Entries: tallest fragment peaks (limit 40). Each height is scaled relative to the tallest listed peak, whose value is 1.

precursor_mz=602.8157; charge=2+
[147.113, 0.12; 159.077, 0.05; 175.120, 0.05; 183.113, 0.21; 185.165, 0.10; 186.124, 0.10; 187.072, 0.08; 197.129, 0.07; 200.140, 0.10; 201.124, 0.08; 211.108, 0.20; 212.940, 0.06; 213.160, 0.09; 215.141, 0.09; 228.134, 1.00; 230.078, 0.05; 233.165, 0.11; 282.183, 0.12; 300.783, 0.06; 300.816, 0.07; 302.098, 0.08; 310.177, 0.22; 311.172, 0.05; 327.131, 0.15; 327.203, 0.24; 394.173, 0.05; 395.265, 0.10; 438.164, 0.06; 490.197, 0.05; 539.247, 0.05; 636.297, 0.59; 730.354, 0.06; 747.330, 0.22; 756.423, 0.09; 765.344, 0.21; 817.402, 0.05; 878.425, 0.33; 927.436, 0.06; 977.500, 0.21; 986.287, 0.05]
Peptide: LNVIEPNDYK
Reliability: high
Not ruled out: none in contention
Modifications: none
Monoisotopic mass: 1203.6136 Da
Precursor mass error: +2.7 ppm
Matched intensity: 69%
Cleavages seen: 7 of 9
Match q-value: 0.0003
Order taken from the database: L1-N2, N7-D8
Annotated peaks:
- y1, 147.113
- int. VI-CO, 185.165
- a2, 200.140
- b2-NH3, 211.108
- int. VI, 213.160
- b2, 228.134
- int. ND, 230.078
- y2, 310.177
- int. PND, 327.131
- b3, 327.203
- int. PNDY, 490.197
- y4, 539.247
- y5, 636.297
- y6-H2O, 747.330
- y6, 765.344
- y7, 878.425
- y8, 977.500

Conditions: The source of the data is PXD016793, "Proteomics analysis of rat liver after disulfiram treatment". Organism of origin: Rattus norvegicus. The enzyme used for digestion was trypsin. Tandem mass spectra were obtained on Q Exactive by means of HCD fragmentation.